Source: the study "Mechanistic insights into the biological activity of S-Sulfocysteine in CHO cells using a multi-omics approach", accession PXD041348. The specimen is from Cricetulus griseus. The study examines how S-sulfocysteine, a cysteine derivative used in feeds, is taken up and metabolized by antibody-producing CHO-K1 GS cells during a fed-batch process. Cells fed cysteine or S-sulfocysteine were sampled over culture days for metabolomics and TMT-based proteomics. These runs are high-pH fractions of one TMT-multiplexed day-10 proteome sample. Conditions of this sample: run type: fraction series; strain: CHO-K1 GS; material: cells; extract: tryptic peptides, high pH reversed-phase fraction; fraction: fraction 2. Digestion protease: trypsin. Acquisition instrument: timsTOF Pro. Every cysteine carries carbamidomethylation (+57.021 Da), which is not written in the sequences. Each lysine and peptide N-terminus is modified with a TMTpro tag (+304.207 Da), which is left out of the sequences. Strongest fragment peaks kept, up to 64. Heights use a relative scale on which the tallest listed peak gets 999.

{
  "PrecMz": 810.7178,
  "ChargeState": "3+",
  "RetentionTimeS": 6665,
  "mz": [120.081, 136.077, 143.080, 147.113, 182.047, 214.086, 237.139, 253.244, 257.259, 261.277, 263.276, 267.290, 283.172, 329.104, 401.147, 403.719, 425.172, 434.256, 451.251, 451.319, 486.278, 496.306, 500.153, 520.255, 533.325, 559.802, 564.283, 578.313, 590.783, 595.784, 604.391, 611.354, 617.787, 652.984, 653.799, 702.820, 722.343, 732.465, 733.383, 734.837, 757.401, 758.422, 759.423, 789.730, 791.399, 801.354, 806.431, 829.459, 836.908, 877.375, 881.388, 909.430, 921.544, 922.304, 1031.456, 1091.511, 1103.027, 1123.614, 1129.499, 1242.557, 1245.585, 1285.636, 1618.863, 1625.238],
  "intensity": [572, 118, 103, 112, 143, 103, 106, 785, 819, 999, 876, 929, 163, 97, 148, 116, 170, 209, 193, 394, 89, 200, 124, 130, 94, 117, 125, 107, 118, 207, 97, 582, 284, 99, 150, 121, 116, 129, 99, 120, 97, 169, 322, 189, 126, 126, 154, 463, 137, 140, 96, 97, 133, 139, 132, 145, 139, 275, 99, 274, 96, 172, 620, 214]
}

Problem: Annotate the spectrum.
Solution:
451.319  y1 +K
611.354  y2 +C
758.422  y3 +F
829.459  y4 +A
1091.511  y6 +DM[Oxidation]
702.820  y9++ +TDP
434.256  b1 +E
533.325  b2 +V
1242.557  b9
806.431  b5-H2O
120.081  immonium F

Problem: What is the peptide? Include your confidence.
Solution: {"EVFSGSDTDPDM[Oxidation]AFCK": 0.99}

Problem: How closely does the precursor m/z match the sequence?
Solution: Using the theoretical m/z of 810.7198, one obtains an error of -2.5 ppm.

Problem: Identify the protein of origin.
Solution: procollagen-lysine 5-dioxygenase (A0A8C2MCH2), residues 455 to 470; number of other genes with the same peptide: 2.